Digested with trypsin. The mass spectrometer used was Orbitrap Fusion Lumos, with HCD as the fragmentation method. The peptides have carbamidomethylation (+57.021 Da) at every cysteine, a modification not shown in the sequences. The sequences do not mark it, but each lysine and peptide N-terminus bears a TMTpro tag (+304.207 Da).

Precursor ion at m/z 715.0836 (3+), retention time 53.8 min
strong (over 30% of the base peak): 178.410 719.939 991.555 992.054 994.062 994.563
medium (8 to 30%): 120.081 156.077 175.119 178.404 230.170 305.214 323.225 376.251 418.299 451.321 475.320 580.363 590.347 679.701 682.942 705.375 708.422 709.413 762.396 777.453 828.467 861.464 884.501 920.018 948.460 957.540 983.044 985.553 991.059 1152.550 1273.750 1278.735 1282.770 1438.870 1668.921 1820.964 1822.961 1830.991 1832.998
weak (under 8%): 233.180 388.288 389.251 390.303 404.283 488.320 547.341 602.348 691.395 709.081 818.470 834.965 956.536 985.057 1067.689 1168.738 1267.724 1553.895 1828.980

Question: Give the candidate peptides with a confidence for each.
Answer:
1. AVDDGVNTFKVLTR, firm

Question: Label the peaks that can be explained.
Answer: [(120.081, "F immonium"), (175.119, "y1"), (305.214, "intact tag"), (376.251, "b1"), (389.251, "y3"), (475.320, "b2"), (488.320, "y4"), (590.347, "b3"), (705.375, "b4"), (709.081, "precursor-H2O 3+"), (709.413, "precursor-NH3 3+"), (719.939, "y10 2+"), (762.396, "b5"), (777.453, "y11 2+"), (828.467, "b10 2+"), (834.965, "y12 2+"), (861.464, "b6"), (884.501, "y13 2+"), (1067.689, "y6"), (1168.738, "y7"), (1282.770, "y8"), (1438.870, "y10"), (1553.895, "y11"), (1668.921, "y12")]

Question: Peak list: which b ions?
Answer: b1, b2, b3, b4, b5, b6 and b10.

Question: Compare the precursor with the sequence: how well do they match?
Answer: We calculate m/z 715.0837, so the error is -0.2 ppm.

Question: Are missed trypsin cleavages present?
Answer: 1; cleavage was missed after K10.

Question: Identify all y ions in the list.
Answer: y1, y3, y4, y6, y7, y8, y10, y11, y12 and y13.